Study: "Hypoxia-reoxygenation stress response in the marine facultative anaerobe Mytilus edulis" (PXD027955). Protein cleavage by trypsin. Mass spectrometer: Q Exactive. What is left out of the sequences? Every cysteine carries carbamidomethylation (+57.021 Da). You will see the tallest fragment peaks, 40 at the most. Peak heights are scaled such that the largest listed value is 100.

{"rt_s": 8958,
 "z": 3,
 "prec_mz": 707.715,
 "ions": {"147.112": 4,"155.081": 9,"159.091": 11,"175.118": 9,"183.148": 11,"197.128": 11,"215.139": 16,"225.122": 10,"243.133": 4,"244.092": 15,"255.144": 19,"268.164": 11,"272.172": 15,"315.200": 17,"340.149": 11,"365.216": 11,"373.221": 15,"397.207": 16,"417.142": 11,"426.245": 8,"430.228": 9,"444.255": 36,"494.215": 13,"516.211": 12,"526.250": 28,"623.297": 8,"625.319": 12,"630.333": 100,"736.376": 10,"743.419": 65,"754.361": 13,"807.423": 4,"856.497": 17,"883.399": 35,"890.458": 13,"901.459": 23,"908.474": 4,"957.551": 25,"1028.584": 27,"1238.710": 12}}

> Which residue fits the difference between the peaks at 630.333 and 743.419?
The two peaks differ by 113.086; this matches leucine or isoleucine (L/I), residue mass 113.084.

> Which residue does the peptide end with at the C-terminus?
The residue is arginine (R).

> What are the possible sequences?
ELDPGLEEPIATLIWATPR (confident, 99%)

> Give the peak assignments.
int PG at 155.081, immonium W at 159.091, y1+ at 175.118, a2+ at 215.139, b2-H2O+ at 225.122, b2+ at 243.133, y2-NH3+ at 255.144, int PGL at 268.164, y2+ at 272.172, b3-H2O+ at 340.149, y3+ at 373.221, int PGLE at 397.207, y4-H2O+ at 426.245, y4+ at 444.255, int PGLEE at 526.250, int PGLEEP at 623.297, b6+ at 625.319, y5+ at 630.333, y6+ at 743.419, b7+ at 754.361, y7+ at 856.497, b8+ at 883.399, y8+ at 957.551, y9+ at 1028.584, y11+ at 1238.710

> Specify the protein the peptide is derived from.
IST1 homolog (MEDL_60400, A0A8S3USD8), residues 91 to 109.

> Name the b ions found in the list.
b2, b6, b7 and b8.